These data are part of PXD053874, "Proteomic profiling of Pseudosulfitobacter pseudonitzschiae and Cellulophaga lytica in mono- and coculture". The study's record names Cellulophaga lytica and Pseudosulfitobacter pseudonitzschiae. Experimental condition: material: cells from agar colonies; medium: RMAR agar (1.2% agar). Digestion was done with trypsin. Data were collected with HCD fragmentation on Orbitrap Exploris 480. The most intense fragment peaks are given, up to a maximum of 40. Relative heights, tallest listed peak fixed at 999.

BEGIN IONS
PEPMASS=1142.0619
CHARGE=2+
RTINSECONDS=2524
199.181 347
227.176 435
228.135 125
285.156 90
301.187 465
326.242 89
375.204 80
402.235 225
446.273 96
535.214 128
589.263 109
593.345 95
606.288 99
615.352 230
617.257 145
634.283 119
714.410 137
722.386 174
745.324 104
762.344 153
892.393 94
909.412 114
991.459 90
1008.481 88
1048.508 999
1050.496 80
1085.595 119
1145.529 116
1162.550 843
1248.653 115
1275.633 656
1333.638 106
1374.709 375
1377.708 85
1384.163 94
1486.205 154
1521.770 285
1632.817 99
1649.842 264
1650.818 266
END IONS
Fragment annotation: 446.273 = y(4), 593.345 = y(5), 722.386 = y(6), 1048.508 = y(9), 1162.550 = y(10), 1275.633 = y(11), 1374.709 = y(12), 1521.770 = y(13), 1649.842 = y(14), 535.214 = b(5), 634.283 = b(6), 762.344 = b(7), 909.412 = b(8), 1008.481 = b(9), 1145.529 = y(10)-NH3, 1632.817 = y(14)-NH3, 617.257 = b(6)-NH3, 745.324 = b(7)-NH3, 892.393 = b(8)-NH3, 991.459 = b(9)-NH3, 606.288 = a(6), 228.135 = int. VQ, 285.156 = int. GVQ, 375.204 = int. VQF
Leading candidate: FDTNGVQFVINPNDEFGLTR
ID confidence: 0.99
Mods: none; Elemental formula: C102H151N27O33; Theoretical neutral mass: 2282.0968 Da; Mass error: +5.5 ppm; Share of listed intensity explained: 64%; Cleavages seen: 10 of 19; From protein: Electron transfer flavoprotein subunit beta (Celly_1955, F0RD76); Protein positions: 26-45
Probable second peptide in the scan: IIVQGFTGSEGTFHAEQMIEYGTNVVGGVTPGK (3+, m/z 1141.90): 227.176 = b(2), 301.187 = y(3), 326.242 = b(3), 402.235 = y(4), 615.352 = y(7), 1085.595 = y(12), 1248.653 = y(13), 1377.708 = y(14)